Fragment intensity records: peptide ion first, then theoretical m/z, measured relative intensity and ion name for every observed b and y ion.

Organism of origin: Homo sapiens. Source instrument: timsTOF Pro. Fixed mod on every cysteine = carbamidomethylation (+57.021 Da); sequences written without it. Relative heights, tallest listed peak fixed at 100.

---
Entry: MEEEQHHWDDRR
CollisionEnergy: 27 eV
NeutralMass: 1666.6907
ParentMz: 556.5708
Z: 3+
MZ: [331.22,442.71,446.25,561.27,639.79,704.31,768.83]
int: [46,56,11,10,100,67,61]
assignment: ["y2","y6^2","y3","y4","y9^2","y10^2","y11^2"]

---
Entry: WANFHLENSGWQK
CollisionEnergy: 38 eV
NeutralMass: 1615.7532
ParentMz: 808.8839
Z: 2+
MZ: [258.12,275.17,372.17,461.25,518.27,519.24,605.30,656.29,719.35,769.38,848.39,898.42,961.47,1012.46,1098.53,1099.50,1156.52,1245.60,1342.60,1359.64]
int: [44,73,87,49,61,53,63,70,100,68,77,54,72,42,74,54,38,44,23,68]
assignment: ["b2","y2","b3","y3","y4","b4","y5","b5","y6","b6","y7","b7","y8","b8","y9","b9","b10","y10","b11","y11"]

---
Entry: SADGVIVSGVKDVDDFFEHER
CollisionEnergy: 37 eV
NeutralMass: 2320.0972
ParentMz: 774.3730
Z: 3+
MZ: [274.10,304.16,331.12,430.19,441.22,490.22,507.28,543.28,570.26,597.26,614.33,642.35,717.33,718.83,768.36,796.87,840.39,864.40,885.47,889.92,946.46,979.43,996.00,1009.48,1024.51,1074.00,1082.02,1094.45,1117.54,1193.52,1308.55]
int: [35,53,57,100,38,40,25,82,15,15,32,23,53,32,16,37,76,18,8,50,82,22,18,6,86,17,52,27,8,35,29]
assignment: ["b3","y2","b4","b5","y3","y7^2","b11^2","b6","y4","y9^2","b13^2","b7","y5","y11^2","y12^2","y13^2","y14^2","y6","b10","y15^2","y16^2","y7","y17^2","b19^2","y18^2","b20^2","y19^2","y8","y20^2","y9","y10"]

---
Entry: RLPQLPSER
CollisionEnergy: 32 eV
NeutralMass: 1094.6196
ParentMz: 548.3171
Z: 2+
MZ: [270.19,488.25,495.30,601.33,608.39,705.44,729.39,826.44,939.53]
int: [95,49,40,100,33,15,31,52,52]
assignment: ["b2","y4","b4","y5","b5","b6","y6","y7","y8"]

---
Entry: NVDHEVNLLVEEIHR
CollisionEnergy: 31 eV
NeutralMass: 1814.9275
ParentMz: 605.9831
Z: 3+
MZ: [312.18,391.71,404.68,425.26,448.25,461.22,466.20,517.77,554.30,567.30,595.25,611.35,683.35,694.32,744.40,782.42,801.92,808.36,821.42,895.50,921.44,1008.58,1034.53,1122.63,1133.59,1262.64]
int: [27,31,46,64,57,57,70,43,51,36,57,9,98,100,25,99,72,71,55,19,76,27,20,30,37,41]
assignment: ["y2","y6^2","b7^2","y3","y7^2","b8^2","b4","b9^2","y4","b10^2","b5","y10^2","y5","b6","y12^2","y6","y13^2","b7","b14^2","y7","b8","y8","b9","y9","b10","b11"]

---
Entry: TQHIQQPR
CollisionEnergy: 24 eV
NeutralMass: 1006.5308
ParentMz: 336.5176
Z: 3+
MZ: [367.17,389.72,400.23,417.22,528.29,608.32,641.37,778.43]
int: [68,80,100,51,99,15,28,39]
assignment: ["b3","y6^2","y3","b7^2","y4","b5","y5","y6"]

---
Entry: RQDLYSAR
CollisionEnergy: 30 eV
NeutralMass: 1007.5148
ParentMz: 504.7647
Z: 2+
MZ: [400.19,496.25,513.28,609.34,676.34,724.36,763.37,834.41,852.42]
int: [45,100,48,62,41,15,33,33,61]
assignment: ["b3","y4","b4","y5","b5","y6","b6","b7","y7"]

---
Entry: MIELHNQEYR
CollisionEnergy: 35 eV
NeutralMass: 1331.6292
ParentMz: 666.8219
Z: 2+
MZ: [245.13,338.18,374.17,467.22,487.26,595.28,624.32,709.33,738.36,846.39,866.42,959.47,995.46,1088.51,1201.60]
int: [69,47,100,37,14,41,40,84,40,66,30,44,24,47,22]
assignment: ["b2","y2","b3","y3","b4","y4","b5","y5","b6","y6","b7","y7","b8","y8","y9"]

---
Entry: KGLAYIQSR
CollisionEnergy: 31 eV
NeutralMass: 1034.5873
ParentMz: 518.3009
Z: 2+
MZ: [262.15,390.21,503.29,533.31,666.36,737.39,850.48,907.50]
int: [17,36,19,39,81,28,28,100]
assignment: ["y2","y3","y4","b5","y5","y6","y7","y8"]

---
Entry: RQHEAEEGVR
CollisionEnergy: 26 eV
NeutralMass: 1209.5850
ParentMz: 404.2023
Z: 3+
MZ: [211.62,276.14,285.17,311.66,330.67,331.21,422.23,460.25,469.21,518.74,551.27,589.29,622.31,660.33,751.35,789.37]
int: [62,37,16,49,52,30,67,37,16,45,46,100,24,31,5,18]
assignment: ["b3^2","b4^2","b2","b5^2","y6^2","y3","b3","y4","b8^2","b9^2","b4","y5","b5","y6","b6","y7"]

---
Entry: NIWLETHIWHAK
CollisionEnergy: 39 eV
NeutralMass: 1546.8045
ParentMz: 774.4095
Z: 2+
MZ: [218.15,228.13,355.21,414.21,527.30,541.29,654.37,757.39,791.43,892.48,894.45,1007.53,1021.52,1134.61,1193.61,1320.68]
int: [85,27,38,65,57,38,38,84,39,58,31,15,30,100,18,34]
assignment: ["y2","b2","y3","b3","b4","y4","y5","b6","y6","y7","b7","b8","y8","y9","b9","y10"]

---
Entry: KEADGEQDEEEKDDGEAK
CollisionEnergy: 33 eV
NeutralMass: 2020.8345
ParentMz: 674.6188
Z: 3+
MZ: [218.15,329.18,404.21,444.21,446.21,501.23,501.70,510.73,519.24,566.23,575.25,630.27,634.27,696.79,752.31,758.33,762.36,789.82,809.82,873.36,882.86,891.41,902.85,938.37,947.38,1002.40,1020.45,1260.49]
int: [42,33,33,44,66,28,48,72,56,60,65,39,100,37,22,72,30,48,39,37,36,9,23,50,33,36,38,9]
assignment: ["y2","b3","y4","b4","y8^2","b5","b9^2","y9^2","y5","b10^2","y10^2","b6","y6","y12^2","b13^2","b7","y7","y14^2","b14^2","b8","y16^2","y8","b16^2","b17^2","y17^2","b9","y9","b11"]